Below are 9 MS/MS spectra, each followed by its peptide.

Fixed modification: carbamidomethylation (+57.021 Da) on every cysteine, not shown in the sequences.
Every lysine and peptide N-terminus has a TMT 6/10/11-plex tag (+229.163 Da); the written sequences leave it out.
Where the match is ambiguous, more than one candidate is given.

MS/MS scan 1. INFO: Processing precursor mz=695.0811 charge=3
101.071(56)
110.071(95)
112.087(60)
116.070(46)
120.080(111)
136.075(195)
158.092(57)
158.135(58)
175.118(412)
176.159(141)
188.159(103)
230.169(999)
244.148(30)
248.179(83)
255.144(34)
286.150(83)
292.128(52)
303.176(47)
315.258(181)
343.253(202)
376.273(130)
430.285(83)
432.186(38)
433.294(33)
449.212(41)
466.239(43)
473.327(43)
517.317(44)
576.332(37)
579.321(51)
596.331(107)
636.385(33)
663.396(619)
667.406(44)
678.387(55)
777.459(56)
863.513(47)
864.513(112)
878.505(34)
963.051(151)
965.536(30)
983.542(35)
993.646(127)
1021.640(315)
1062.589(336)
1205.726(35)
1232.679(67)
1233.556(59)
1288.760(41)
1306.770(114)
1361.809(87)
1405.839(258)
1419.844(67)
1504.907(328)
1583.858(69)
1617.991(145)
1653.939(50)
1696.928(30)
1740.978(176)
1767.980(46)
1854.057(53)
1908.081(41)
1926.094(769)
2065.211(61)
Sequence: ISSFKPSTVVLYQR
How sure: 99%
Other possibilities: nothing close
Molecular formula: C91[13C]8H161N21[15N]2O25
Matched intensity: 60%
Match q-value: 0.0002
Protein's organism: Nematostella vectensis
Order taken from the database: none
Ion assignments: [(101.071, "immonium Q"), (112.087, "immonium R-NH3"), (120.080, "immonium F"), (136.075, "immonium Y"), (158.092, "y1-NH3"), (175.118, "y1"), (230.169, "whole tag"), (286.150, "y2-NH3"), (292.128, "internal-YQ"), (303.176, "y2"), (315.258, "a1"), (343.253, "b1"), (430.285, "b2"), (449.212, "y3-NH3"), (466.239, "y3"), (517.317, "b3"), (579.321, "y4"), (678.387, "y5"), (777.459, "y6"), (878.505, "y7"), (965.536, "y8"), (993.646, "a5"), (1021.640, "b5"), (1062.589, "y9"), (1205.726, "b7"), (1288.760, "b8-H2O"), (1306.770, "b8"), (1405.839, "b9"), (1419.844, "y10"), (1504.907, "b10"), (1617.991, "b11"), (1653.939, "y12"), (1740.978, "y13")]

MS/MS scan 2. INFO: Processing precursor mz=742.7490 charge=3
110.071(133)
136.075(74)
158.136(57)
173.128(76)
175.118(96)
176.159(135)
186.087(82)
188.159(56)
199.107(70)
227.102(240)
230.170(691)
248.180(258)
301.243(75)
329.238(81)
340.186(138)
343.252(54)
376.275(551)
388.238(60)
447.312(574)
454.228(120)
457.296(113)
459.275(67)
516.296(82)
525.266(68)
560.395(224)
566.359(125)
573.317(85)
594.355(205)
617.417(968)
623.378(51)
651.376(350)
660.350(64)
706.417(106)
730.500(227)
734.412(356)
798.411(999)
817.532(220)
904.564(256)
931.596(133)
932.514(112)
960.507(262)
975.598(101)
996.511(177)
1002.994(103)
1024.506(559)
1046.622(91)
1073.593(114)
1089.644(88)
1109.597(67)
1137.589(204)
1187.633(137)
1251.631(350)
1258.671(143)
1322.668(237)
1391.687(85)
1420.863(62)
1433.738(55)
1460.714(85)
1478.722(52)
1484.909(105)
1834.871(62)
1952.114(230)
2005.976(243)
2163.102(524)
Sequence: LNHGM[+15.9949]PELNASSIGLAK
How sure: 99%
Other possibilities: nothing close
Molecular formula: C91[13C]8H166N24[15N]2O29S
Matched intensity: 75%
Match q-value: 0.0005
Protein's organism: Nematostella vectensis
Order taken from the database: P6-E7
Ion assignments: [(110.071, "immonium H"), (186.087, "internal-NA"), (199.107, "internal-PE-CO"), (227.102, "internal-PE"), (230.170, "whole tag"), (340.186, "internal-PEL"), (343.252, "b1"), (376.275, "y1"), (447.312, "y2"), (454.228, "internal-PELN"), (457.296, "b2"), (525.266, "internal-PELNA"), (560.395, "y3"), (566.359, "a3"), (594.355, "b3"), (617.417, "y4"), (623.378, "a4"), (651.376, "b4"), (730.500, "y5"), (734.412, "b5-CH4SO"), (798.411, "b5"), (817.532, "y6"), (904.564, "y7"), (960.507, "b7-CH4SO"), (975.598, "y8"), (996.511, "a7"), (1024.506, "b7"), (1073.593, "b8-CH4SO"), (1089.644, "y9"), (1109.597, "a8"), (1137.589, "b8"), (1187.633, "b9-CH4SO"), (1251.631, "b9"), (1258.671, "b10-CH4SO"), (1322.668, "b10"), (1391.687, "b11-H2O"), (1478.722, "b12-H2O")]

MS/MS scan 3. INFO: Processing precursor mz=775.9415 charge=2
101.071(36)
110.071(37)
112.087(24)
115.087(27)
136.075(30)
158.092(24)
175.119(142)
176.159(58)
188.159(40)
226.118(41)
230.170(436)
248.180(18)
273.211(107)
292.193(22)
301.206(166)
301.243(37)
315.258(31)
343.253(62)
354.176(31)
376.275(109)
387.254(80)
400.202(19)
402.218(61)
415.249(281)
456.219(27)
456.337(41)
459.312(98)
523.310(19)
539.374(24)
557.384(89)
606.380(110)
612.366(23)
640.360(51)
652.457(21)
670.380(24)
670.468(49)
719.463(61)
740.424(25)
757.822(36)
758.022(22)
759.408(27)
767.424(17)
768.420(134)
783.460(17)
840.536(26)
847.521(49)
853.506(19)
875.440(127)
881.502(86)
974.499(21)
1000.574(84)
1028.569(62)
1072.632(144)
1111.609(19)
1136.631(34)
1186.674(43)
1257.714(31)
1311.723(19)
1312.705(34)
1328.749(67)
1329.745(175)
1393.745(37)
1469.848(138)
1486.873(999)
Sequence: ANPQQLFM[+15.9949]K
How sure: 99%
Other possibilities: nothing close
Molecular formula: C64[13C]8H117N15[15N]2O18S
Matched intensity: 47%
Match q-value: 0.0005
Protein's organism: Nematostella vectensis
Order taken from the database: P3-Q4
Ion assignments: [(101.071, "immonium Q"), (230.170, "whole tag"), (273.211, "a1"), (301.206, "b1"), (354.176, "internal-PQQ"), (376.275, "y1"), (387.254, "a2"), (415.249, "b2"), (459.312, "y2-CH4SO"), (523.310, "y2"), (606.380, "y3-CH4SO"), (612.366, "a4"), (640.360, "b4"), (670.380, "y3"), (719.463, "y4-CH4SO"), (740.424, "a5"), (767.424, "parent-NH3++"), (768.420, "b5"), (783.460, "y4"), (847.521, "y5-CH4SO"), (853.506, "a6"), (881.502, "b6"), (1000.574, "a7"), (1028.569, "b7"), (1072.632, "y7-CH4SO"), (1111.609, "b8-CH4SO"), (1136.631, "y7"), (1186.674, "y8-CH4SO")]

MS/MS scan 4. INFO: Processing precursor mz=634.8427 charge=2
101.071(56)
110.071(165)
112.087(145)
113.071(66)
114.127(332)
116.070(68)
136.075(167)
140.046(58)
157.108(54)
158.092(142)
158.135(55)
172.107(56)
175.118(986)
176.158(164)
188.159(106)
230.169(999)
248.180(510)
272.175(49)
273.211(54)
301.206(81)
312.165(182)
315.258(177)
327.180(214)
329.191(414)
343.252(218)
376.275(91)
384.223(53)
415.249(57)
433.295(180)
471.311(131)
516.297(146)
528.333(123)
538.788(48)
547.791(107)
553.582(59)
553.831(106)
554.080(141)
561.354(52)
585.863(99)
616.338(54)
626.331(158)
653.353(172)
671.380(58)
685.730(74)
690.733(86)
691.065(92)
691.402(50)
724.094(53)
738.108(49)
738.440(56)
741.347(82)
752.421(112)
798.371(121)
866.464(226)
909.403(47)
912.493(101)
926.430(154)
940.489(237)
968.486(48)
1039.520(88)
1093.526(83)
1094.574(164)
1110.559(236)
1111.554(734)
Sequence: ANTHVNLDR
How sure: 90%
Other possibilities: nothing close
Molecular formula: C50[13C]4H90N17[15N]O17
Matched intensity: 40%
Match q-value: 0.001
Protein's organism: Nematostella vectensis
Order taken from the database: L7-D8
Ion assignments: [(110.071, "immonium H"), (112.087, "immonium R-NH3"), (157.108, "y1-H2O"), (158.092, "y1-NH3"), (175.118, "y1"), (230.169, "whole tag"), (273.211, "a1"), (301.206, "b1"), (327.180, "b4++"), (415.249, "b2"), (516.297, "b3"), (538.788, "b8-H2O++"), (547.791, "b8++"), (616.338, "y5"), (626.331, "parent-NH3++"), (653.353, "b4"), (752.421, "b5"), (866.464, "b6"), (968.486, "y8"), (1094.574, "b8")]

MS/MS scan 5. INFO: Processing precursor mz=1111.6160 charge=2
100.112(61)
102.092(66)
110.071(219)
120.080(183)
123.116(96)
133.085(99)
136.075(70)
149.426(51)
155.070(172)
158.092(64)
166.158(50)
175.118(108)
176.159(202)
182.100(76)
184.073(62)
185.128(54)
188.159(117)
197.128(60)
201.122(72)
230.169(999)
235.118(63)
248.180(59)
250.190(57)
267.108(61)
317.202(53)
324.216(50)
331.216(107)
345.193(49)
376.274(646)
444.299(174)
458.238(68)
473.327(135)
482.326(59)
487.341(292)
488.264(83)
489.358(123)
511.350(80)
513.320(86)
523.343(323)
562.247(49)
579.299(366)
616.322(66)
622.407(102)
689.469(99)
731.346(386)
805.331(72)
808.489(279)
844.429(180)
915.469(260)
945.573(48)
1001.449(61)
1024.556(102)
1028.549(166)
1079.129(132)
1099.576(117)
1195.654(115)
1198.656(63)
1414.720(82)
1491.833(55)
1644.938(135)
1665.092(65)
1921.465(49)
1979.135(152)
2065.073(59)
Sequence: SGNQDLALAVTDWVFK
How sure: 99%
Other possibilities: nothing close
Molecular formula: C96[13C]8H162N22[15N]2O29
Matched intensity: 47%
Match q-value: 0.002
Protein's organism: Nematostella vectensis
Order taken from the database: G2-N3, T11-D12
Ion assignments: [(120.080, "immonium F"), (230.169, "whole tag"), (317.202, "b1"), (376.274, "y1"), (488.264, "b3"), (523.343, "y2"), (616.322, "b4"), (622.407, "y3"), (731.346, "b5"), (808.489, "y4"), (844.429, "b6"), (915.469, "b7"), (1024.556, "y6"), (1028.549, "b8"), (1099.576, "b9"), (1198.656, "b10"), (1414.720, "b12")]

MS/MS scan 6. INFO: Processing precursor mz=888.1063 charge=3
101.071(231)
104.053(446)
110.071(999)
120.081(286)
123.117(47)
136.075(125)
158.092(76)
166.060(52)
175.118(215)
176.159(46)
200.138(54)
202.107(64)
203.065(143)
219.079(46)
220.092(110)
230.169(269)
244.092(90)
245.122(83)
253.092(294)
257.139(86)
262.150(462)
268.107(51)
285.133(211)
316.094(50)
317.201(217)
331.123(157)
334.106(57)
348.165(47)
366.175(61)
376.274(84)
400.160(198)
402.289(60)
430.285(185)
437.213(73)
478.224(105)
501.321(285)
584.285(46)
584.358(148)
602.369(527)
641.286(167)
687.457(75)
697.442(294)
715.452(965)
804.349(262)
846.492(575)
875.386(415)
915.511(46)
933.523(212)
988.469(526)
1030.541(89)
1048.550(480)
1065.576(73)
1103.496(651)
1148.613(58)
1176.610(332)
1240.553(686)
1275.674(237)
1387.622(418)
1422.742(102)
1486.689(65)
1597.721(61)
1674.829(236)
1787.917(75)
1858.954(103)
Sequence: SIATLMSDQVFHDLAYYSESR
How sure: 99%
Other possibilities: nothing close
Molecular formula: C115[13C]4H181N28[15N]O38S
Matched intensity: 95%
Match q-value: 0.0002
Protein's organism: Nematostella vectensis
Order taken from the database: S18-E19
Ion assignments: [(101.071, "immonium Q"), (104.053, "immonium M"), (110.071, "immonium H"), (120.081, "immonium F"), (136.075, "immonium Y"), (158.092, "y1-NH3"), (175.118, "y1"), (203.065, "internal-SD"), (219.079, "internal-MS"), (230.169, "whole tag"), (244.092, "internal-DQ"), (245.122, "y2-NH3"), (253.092, "internal-HD"), (257.139, "internal-FH-CO"), (262.150, "y2"), (285.133, "internal-FH"), (316.094, "internal-MSD-H2O"), (317.201, "b1"), (331.123, "internal-SDQ"), (334.106, "internal-MSD"), (366.175, "internal-HDL"), (400.160, "internal-FHD"), (402.289, "a2"), (430.285, "b2"), (437.213, "internal-HDLA"), (478.224, "y4"), (501.321, "b3"), (584.358, "b4-H2O"), (602.369, "b4"), (641.286, "y5"), (687.457, "a5"), (697.442, "b5-H2O"), (715.452, "b5"), (804.349, "y6"), (846.492, "b6"), (875.386, "y7"), (915.511, "b7-H2O"), (933.523, "b7"), (988.469, "y8"), (1030.541, "b8-H2O"), (1048.550, "b8"), (1103.496, "y9"), (1148.613, "a9"), (1176.610, "b9"), (1240.553, "y10"), (1275.674, "b10"), (1387.622, "y11"), (1422.742, "b11"), (1486.689, "y12"), (1597.721, "y13-NH3"), (1674.829, "b13"), (1787.917, "b14"), (1858.954, "b15")]

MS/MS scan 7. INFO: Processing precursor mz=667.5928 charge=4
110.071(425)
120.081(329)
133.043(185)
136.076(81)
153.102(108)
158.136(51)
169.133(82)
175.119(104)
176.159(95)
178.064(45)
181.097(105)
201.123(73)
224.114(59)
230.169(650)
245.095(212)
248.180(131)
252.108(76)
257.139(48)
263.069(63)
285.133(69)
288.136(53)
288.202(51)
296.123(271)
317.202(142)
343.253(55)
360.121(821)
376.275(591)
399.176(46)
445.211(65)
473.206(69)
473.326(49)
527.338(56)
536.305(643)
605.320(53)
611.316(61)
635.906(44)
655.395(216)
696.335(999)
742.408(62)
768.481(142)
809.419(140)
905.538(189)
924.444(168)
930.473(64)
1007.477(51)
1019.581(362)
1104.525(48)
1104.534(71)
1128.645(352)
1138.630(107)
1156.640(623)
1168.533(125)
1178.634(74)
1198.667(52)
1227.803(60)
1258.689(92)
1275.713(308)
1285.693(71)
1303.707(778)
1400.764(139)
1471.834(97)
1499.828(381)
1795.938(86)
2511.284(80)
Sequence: SPLQIHNHFPVPM[+15.9949]DLCCK
How sure: 90%
Other possibilities: nothing close
Molecular formula: C112[13C]8H189N29[15N]2O31S3
Matched intensity: 82%
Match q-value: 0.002
Protein's organism: Nematostella vectensis
Order taken from the database: P2-L3, P12-M13
Ion assignments: [(110.071, "immonium H"), (120.081, "immonium F"), (133.043, "immonium C(cam)"), (224.114, "internal-HN-CO"), (230.169, "whole tag"), (245.095, "internal-PM[+15.9949]"), (252.108, "internal-HN"), (257.139, "internal-HF-CO"), (263.069, "internal-M[+15.9949]D"), (285.133, "internal-HF"), (317.202, "b1"), (360.121, "internal-PM[+15.9949]D"), (376.275, "y1"), (399.176, "internal-NHF"), (473.206, "internal-PM[+15.9949]DL"), (527.338, "b3"), (536.305, "y2"), (655.395, "b4"), (696.335, "y3"), (768.481, "b5"), (809.419, "y4"), (905.538, "b6"), (924.444, "y5"), (1007.477, "y6-CH4SO"), (1019.581, "b7"), (1104.534, "y7-CH4SO"), (1128.645, "a8"), (1138.630, "b8-H2O"), (1156.640, "b8"), (1168.533, "y7"), (1275.713, "a9"), (1285.693, "b9-H2O"), (1303.707, "b9"), (1400.764, "b10"), (1471.834, "a11"), (1499.828, "b11")]

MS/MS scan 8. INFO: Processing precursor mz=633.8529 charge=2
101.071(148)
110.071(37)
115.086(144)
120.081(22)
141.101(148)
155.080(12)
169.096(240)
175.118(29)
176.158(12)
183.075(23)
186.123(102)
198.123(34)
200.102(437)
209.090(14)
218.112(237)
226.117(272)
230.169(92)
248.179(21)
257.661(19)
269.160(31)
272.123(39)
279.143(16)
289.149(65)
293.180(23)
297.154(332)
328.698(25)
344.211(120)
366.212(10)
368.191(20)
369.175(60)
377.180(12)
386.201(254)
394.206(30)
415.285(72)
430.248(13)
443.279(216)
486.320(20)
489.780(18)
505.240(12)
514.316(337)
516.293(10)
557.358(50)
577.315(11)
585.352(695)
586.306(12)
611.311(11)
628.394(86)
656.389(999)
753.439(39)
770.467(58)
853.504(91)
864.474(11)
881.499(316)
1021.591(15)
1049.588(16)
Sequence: NVAAAPQPAQA
How sure: 99%
Other possibilities: nothing close
Molecular formula: C52[13C]4H92N15[15N]O17
Matched intensity: 89%
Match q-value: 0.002
Protein's organism: Nematostella vectensis
Order taken from the database: Q10-A11
Ion assignments: [(101.071, "immonium Q"), (141.101, "internal-AP-CO"), (169.096, "internal-AP"), (198.123, "internal-PQ-CO"), (200.102, "y2-H2O"), (218.112, "y2"), (226.117, "internal-PQ"), (230.169, "whole tag"), (272.123, "y3-NH3"), (289.149, "y3"), (297.154, "internal-APQ"), (344.211, "b1"), (368.191, "y4-H2O"), (369.175, "y4-NH3"), (386.201, "y4"), (394.206, "internal-APQP"), (415.285, "a2"), (443.279, "b2"), (486.320, "a3"), (514.316, "b3"), (557.358, "a4"), (585.352, "b4"), (611.311, "y6"), (628.394, "a5"), (656.389, "b5"), (753.439, "b6"), (853.504, "a7"), (864.474, "b7-NH3"), (881.499, "b7"), (1021.591, "a9"), (1049.588, "b9")]

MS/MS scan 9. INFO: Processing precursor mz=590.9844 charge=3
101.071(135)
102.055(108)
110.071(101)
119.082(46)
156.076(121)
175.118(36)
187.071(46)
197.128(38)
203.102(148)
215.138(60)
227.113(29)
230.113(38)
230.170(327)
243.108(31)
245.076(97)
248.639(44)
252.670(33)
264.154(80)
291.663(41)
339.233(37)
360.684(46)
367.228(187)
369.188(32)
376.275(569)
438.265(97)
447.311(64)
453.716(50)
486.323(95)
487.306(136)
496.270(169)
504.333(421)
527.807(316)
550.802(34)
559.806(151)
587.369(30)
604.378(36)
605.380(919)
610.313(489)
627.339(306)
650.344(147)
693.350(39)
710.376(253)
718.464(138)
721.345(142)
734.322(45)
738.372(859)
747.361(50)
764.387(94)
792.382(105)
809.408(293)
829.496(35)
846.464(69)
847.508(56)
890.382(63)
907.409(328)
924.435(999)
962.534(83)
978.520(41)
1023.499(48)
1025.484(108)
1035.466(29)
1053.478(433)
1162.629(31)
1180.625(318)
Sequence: HENQADEITQK
How sure: 99%
Other possibilities: nothing close
Molecular formula: C69[13C]8H125N19[15N]2O26
Matched intensity: 76%
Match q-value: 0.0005
Protein's organism: Nematostella vectensis
Order taken from the database: none
Ion assignments: [(101.071, "immonium Q"), (102.055, "immonium E"), (110.071, "immonium H"), (187.071, "internal-AD"), (197.128, "internal-IT-H2O"), (215.138, "internal-IT"), (230.113, "internal-TQ"), (230.170, "whole tag"), (243.108, "internal-NQ"), (245.076, "internal-DE"), (248.639, "b2++"), (252.670, "y2++"), (339.233, "a1"), (360.684, "b4-H2O++"), (367.228, "b1"), (376.275, "y1"), (453.716, "b6-H2O++"), (486.323, "y2-H2O"), (487.306, "y2-NH3"), (496.270, "b2"), (504.333, "y2"), (587.369, "y3-H2O"), (605.380, "y3"), (610.313, "b3"), (710.376, "a4"), (718.464, "y4"), (721.345, "b4-NH3"), (738.372, "b4"), (792.382, "b5-NH3"), (809.408, "b5"), (829.496, "y5-H2O"), (847.508, "y5"), (907.409, "b6-NH3"), (924.435, "b6"), (962.534, "y6"), (1025.484, "a7"), (1035.466, "b7-H2O"), (1053.478, "b7")]

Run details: The sample derives from Nematostella vectensis. The proteins underwent trypsin digestion. Acquired on Q Exactive.